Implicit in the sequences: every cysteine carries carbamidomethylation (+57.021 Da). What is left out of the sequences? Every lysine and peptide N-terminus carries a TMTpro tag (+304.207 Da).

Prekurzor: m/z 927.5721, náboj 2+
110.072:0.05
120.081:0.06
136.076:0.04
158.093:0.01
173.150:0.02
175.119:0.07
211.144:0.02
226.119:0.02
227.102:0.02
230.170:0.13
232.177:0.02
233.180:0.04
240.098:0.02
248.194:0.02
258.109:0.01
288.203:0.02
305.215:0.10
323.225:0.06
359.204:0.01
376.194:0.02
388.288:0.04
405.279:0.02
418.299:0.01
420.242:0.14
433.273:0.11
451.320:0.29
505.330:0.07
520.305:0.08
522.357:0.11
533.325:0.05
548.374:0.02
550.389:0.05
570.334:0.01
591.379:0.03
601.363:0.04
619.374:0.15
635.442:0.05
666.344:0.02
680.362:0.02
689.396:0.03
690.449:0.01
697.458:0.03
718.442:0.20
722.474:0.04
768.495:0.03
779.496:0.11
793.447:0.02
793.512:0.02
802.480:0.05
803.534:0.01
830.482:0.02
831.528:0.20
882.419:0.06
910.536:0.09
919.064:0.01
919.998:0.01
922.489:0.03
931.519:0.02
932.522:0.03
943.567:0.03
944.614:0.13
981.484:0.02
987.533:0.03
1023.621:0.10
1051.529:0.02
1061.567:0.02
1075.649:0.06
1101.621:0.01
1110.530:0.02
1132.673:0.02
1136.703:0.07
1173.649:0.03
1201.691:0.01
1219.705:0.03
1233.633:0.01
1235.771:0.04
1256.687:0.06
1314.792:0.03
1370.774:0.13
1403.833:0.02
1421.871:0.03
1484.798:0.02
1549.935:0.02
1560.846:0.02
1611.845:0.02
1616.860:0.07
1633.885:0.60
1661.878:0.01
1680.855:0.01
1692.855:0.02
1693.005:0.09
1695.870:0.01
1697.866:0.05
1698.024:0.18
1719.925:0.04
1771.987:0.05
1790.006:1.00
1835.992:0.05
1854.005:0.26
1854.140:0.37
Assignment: QSVVILMGSLAK, probability 0.99
Formula: C71[13C]14H150N16[15N]4O22S | Error: -0.5 ppm | Matched intensity: 38% | Cleavages seen: 11 of 11 | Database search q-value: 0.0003 | From protein: EIF-2-alpha kinase activator GCN1 (GCN1, A0A9F2WDM8) | Taxon: Python bivittatus
Peak assignments: {"y1": 451.320, "y2": 522.357, "y3": 635.442, "y4": 722.474, "y5": 779.496, "y6": 910.536, "y7": 1023.621, "y8": 1136.703, "y9": 1235.771, "y11": 1421.871, "b1": 433.273, "b2": 520.305, "b3": 619.374, "b4": 718.442, "b5": 831.528, "b6": 944.614, "b7": 1075.649, "b8": 1132.673, "b9": 1219.705, "b11": 1403.833, "y2-17": 505.330, "b3-18": 601.363, "b9-18": 1201.691, "a1": 405.279, "a3": 591.379, "a4": 690.449, "a5": 803.534, "precursor-17^2+": 919.064, "precursor": 1854.140, "whole tag": 305.215}

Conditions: Sample from Python bivittatus. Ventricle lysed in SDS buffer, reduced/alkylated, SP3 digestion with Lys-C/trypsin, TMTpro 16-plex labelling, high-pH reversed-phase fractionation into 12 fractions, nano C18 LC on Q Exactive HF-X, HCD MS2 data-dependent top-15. Sample details: material: heart ventricle tissue; mixed: pooled feeding timepoints (TMT multiplex). The proteins underwent trypsin digestion. Which instrument? Q Exactive HF-X. Multiply charged fragments may be listed at their singly charged m/z, since the data were charge-deconvoluted.